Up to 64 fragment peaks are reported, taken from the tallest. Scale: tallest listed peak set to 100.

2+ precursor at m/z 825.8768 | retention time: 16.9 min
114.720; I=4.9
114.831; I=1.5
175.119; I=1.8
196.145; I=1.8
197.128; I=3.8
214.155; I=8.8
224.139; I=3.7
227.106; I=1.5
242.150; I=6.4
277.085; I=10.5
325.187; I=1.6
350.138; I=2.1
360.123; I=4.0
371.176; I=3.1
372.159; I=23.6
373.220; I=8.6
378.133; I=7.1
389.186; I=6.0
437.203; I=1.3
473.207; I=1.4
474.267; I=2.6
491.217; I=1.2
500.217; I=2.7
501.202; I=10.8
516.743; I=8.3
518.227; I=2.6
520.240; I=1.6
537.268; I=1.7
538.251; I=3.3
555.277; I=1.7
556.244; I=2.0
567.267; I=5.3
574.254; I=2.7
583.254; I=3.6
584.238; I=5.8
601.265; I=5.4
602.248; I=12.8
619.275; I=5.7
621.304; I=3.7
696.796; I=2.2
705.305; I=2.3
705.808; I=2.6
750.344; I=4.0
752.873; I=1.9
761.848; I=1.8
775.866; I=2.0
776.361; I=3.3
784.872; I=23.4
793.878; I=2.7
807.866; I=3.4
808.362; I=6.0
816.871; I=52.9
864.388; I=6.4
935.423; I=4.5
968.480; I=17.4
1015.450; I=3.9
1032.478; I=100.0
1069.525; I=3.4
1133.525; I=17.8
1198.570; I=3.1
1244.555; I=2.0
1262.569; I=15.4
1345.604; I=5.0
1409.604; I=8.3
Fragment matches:
y1 +R: 175.119
y3 +PT: 373.220
y4 +T: 474.267
y5 +M[Oxidation]: 621.304
y6 +E: 750.344
y7 +N: 864.388
y8 +A: 935.423
y9 +P: 1032.478
y9++: 516.743
y10 +T: 1133.525
y10++: 567.267
y11 +E: 1262.569
y12 +M[Oxidation]: 1409.604
y12++: 705.305
y13++ +L: 761.848
b2 +QL: 242.150
b3 +M[Oxidation]: 389.186
b4 +E: 518.227
b5 +T: 619.275
y9-CH4SO: 968.480
y9-NH3: 1015.450
y10-CH4SO: 1069.525
y11-CH4SO: 1198.570
y11-H2O: 1244.555
y12-CH4SO: 1345.604
y12-NH3++: 696.796
b2-H2O: 224.139
b3-CH4SO: 325.187
b3-H2O: 371.176
b3-NH3: 372.159
b4-H2O: 500.217
b4-NH3: 501.202
b5-CH4SO: 555.277
b5-H2O: 601.265
b5-NH3: 602.248
a2: 214.155
parent-CH4SO++: 793.878
parent-H2O++: 816.871
M[Oxidation]E internal: 277.085
M[Oxidation]ET-H2O internal: 360.123
M[Oxidation]ET internal: 378.133
LM[Oxidation]ET internal: 491.217
y12++ isotope: 705.808
Candidates:
- QLM[Oxidation]ETPANEM[Oxidation]TPTR: 99%
Theoretical neutral mass: 1649.7389 Da; Error: +0.1 ppm; Explained intensity: 84%; Bonds covered: 12 of 13; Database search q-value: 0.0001; From protein: Cytosol aminopeptidase (LAP3, P28838); Location: 201-214

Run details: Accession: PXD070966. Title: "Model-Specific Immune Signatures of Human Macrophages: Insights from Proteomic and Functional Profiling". Origin (species): Homo sapiens. The sample: material: PBMC-derived macrophages; treatment: untreated; time: 48 h; medium: RPMI-1640 with 5% human serum and M-CSF. Proteolytic enzyme: trypsin. Data were collected with HCD fragmentation on Orbitrap Exploris 480.